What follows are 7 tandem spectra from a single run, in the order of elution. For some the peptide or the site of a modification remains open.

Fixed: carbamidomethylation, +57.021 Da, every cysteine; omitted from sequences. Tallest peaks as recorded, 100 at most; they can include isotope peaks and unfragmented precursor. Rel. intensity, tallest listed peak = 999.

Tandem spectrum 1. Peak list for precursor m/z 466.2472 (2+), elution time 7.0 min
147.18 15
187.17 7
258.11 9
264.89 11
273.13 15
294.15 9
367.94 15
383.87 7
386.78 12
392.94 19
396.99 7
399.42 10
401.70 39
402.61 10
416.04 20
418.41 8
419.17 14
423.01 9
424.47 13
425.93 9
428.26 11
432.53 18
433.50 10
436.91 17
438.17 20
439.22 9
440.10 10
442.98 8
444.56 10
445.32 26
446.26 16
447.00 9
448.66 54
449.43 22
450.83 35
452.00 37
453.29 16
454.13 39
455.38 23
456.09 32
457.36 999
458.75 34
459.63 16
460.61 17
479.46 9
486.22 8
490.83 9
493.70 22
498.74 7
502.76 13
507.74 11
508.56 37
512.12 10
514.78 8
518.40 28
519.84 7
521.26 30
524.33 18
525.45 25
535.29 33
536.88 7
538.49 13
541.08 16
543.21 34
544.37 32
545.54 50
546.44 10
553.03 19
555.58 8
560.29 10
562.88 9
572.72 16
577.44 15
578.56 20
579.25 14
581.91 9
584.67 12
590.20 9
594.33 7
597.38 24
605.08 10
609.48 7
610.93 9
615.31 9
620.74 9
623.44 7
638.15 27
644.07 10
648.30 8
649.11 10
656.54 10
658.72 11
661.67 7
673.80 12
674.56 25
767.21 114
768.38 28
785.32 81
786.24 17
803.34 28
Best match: EQERLEK (60%)
Peak assignments: 457.36 (p-18^2) | 543.21 (b4) | 545.54 (y4) | 546.44 (y4 13C) | 674.56 (y5) | 767.21 (b6-18) | 785.32 (b6) | 786.24 (b6 13C)

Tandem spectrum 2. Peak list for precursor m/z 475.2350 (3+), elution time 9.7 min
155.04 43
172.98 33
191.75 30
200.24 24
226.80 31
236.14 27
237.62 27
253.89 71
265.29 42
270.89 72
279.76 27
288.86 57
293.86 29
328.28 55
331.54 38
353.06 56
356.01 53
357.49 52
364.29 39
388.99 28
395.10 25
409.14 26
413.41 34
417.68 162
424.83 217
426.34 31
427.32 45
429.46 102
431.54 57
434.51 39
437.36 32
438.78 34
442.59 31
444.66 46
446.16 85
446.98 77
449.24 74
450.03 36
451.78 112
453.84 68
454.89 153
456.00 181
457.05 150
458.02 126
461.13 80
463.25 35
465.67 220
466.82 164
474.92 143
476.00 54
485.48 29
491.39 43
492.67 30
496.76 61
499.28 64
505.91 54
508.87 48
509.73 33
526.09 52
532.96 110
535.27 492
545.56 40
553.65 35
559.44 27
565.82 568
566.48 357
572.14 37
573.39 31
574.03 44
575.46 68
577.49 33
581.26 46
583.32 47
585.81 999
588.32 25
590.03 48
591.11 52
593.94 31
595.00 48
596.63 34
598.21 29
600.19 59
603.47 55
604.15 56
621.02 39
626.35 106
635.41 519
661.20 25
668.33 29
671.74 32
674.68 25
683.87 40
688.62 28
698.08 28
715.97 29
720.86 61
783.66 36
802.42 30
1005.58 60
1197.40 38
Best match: not identified

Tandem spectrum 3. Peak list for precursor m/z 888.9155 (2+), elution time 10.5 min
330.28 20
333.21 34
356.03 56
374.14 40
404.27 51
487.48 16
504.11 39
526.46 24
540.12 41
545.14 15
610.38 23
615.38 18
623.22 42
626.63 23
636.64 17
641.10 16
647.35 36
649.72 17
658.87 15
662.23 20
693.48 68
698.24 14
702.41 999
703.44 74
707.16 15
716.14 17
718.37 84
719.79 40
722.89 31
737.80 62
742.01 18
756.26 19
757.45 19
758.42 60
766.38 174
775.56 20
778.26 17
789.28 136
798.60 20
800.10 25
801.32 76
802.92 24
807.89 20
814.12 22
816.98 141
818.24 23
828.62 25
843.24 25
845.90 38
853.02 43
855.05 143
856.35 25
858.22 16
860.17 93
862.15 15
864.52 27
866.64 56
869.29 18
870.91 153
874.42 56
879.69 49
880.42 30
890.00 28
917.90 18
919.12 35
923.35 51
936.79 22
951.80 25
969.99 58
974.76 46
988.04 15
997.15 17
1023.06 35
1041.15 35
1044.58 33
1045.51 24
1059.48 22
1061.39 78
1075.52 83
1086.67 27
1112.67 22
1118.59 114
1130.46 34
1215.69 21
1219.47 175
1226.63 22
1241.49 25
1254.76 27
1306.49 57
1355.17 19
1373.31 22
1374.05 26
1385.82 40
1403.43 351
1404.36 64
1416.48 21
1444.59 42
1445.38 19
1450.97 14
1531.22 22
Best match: unidentified

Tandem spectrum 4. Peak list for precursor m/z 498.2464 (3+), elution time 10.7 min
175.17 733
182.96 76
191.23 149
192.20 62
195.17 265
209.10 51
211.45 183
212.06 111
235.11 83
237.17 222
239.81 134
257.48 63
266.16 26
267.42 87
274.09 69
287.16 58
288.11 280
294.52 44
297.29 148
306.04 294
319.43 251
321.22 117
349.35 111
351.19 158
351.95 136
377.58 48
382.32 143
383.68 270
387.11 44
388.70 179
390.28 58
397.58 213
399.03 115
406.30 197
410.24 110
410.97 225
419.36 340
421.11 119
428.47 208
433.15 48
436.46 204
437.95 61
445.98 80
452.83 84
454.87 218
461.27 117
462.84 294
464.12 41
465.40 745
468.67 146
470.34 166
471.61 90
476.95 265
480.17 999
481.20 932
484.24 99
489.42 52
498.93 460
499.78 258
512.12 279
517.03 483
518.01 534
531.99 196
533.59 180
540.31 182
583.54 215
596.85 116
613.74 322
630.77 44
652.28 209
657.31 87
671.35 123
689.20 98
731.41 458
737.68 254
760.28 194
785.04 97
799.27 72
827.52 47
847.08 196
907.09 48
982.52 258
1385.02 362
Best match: not identified

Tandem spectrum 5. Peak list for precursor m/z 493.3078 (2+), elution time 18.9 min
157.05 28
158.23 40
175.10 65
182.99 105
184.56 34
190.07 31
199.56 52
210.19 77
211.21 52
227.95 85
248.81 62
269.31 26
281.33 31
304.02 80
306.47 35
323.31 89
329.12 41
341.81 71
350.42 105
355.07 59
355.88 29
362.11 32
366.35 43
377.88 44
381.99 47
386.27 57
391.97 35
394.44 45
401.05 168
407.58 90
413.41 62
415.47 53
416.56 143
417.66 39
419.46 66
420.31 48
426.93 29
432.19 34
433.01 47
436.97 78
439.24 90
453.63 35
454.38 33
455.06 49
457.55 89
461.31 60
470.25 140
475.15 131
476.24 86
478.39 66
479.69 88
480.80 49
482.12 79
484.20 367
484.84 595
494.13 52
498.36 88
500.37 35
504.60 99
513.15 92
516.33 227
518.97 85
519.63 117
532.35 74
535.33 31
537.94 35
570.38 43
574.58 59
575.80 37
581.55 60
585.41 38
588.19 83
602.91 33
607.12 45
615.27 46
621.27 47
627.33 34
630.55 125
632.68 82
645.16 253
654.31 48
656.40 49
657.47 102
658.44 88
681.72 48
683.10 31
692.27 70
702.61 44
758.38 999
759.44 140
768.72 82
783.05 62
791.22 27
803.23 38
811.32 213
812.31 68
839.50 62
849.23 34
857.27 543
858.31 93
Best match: KVLEVIER (95%)
Peak assignments: 175.10 (y1) | 227.95 (b2) | 304.02 (y2) | 323.31 (y5^2 or b3-18) | 470.25 (b4) | 484.20 (p-18^2) | 516.33 (y4) | 645.16 (y5) | 758.38 (y6) | 759.44 (y6 13C) | 811.32 (b7) | 812.31 (b7 13C) | 857.27 (y7) | 858.31 (y7 13C)

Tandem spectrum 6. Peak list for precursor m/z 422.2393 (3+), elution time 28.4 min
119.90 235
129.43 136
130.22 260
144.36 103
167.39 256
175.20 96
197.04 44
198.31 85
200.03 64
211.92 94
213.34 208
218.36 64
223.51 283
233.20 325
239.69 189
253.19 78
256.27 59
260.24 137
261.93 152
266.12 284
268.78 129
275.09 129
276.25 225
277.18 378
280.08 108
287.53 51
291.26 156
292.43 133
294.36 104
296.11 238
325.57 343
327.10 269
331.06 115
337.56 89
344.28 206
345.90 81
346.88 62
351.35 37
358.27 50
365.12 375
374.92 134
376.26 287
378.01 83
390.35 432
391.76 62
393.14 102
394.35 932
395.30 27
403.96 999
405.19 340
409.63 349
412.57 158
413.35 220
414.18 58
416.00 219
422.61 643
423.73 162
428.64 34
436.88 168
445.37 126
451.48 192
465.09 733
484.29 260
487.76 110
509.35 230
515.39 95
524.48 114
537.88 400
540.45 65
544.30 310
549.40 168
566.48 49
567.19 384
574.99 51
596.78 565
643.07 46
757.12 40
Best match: unknown

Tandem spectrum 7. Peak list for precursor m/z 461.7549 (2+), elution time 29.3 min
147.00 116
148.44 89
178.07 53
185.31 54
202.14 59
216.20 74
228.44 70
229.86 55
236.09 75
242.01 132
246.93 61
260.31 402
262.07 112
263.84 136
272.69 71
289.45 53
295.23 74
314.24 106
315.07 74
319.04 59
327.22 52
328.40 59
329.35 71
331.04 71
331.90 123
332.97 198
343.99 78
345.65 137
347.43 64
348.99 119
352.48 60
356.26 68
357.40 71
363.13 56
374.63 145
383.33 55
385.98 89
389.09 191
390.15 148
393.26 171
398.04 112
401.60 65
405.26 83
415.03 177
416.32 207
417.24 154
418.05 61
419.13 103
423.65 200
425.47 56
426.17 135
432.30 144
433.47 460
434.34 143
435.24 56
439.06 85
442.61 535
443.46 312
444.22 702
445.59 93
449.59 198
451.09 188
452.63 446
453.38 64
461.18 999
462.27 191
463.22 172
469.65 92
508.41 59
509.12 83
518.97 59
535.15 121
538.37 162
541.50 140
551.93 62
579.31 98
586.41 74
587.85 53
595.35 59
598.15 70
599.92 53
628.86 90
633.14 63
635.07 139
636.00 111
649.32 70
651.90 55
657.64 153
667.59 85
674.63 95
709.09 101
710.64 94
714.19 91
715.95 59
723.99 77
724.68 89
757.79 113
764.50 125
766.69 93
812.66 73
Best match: not identified

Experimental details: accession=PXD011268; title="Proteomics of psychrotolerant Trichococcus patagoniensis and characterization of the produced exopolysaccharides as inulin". This one is from Trichococcus patagoniensis. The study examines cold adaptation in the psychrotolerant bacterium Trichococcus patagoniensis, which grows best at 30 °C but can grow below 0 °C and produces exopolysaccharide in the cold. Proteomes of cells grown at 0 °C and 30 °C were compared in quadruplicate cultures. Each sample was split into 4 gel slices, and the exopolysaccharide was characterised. Digestion enzyme: trypsin. Mass spectrometer LTQ Orbitrap, fragmentation CID. Low-resolution MS/MS; allow 0.5 m/z on fragment masses.